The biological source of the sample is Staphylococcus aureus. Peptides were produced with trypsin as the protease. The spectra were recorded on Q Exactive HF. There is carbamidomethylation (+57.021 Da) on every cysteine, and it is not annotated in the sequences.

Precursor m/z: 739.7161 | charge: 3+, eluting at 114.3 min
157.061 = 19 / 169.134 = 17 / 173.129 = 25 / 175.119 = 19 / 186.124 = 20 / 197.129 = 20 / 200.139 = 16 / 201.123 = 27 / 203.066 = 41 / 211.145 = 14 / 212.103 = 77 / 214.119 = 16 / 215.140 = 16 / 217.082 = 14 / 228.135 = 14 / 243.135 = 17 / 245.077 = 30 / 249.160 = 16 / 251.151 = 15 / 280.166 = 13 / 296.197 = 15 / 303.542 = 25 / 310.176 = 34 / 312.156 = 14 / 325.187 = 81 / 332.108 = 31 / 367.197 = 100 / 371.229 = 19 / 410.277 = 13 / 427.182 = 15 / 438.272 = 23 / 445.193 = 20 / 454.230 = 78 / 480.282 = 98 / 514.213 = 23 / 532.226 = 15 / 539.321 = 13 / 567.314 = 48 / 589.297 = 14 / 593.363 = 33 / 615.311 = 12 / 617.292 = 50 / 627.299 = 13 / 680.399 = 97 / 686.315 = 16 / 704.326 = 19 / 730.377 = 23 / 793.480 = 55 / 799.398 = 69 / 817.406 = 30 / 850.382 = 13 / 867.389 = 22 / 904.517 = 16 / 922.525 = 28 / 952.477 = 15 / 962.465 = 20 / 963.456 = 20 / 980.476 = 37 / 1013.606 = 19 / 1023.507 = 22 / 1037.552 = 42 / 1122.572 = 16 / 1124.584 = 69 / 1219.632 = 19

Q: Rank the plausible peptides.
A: IPNIEYSYISDELSILGYK
Reliability: secure, 99%

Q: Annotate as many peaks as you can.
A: int. IS-CO = 173.129, int. NI-CO = 200.139, int. IS = 201.123, int. SD = 203.066, b2 = 211.145, int. PN = 212.103, int. IE-CO = 215.140, int. DE-CO = 217.082, int. NI = 228.135, int. IE = 243.135, int. DE = 245.077, y2 = 310.176, b3 = 325.187, int. SDE = 332.108, y3 = 367.197, int. SILG = 371.229, a4 = 410.277, b4 = 438.272, int. ISDE = 445.193, int. PNIE = 454.230, y4 = 480.282, a5 = 539.321, b5 = 567.314, y5 = 593.363, int. PNIEY = 617.292, y6 = 680.399, int. PNIEYS = 704.326, b6 = 730.377, y7 = 793.480, b7-H2O = 799.398, b7 = 817.406, y8-H2O = 904.517, y8 = 922.525, a8 = 952.477, b8-H2O = 962.465, b8 = 980.476, y9 = 1037.552, y10 = 1124.584

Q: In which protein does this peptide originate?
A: Bifunctional AAC/APH (aacA-aphD, P0A0C1), residues 257 to 275; the same sequence is also encoded elsewhere (other genes: 4).

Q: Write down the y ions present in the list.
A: y2, y3, y4, y5, y6, y7, y8, y9 and y10.

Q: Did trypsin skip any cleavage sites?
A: No site was missed.

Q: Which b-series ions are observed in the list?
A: b2, b3, b4, b5, b6, b7 and b8.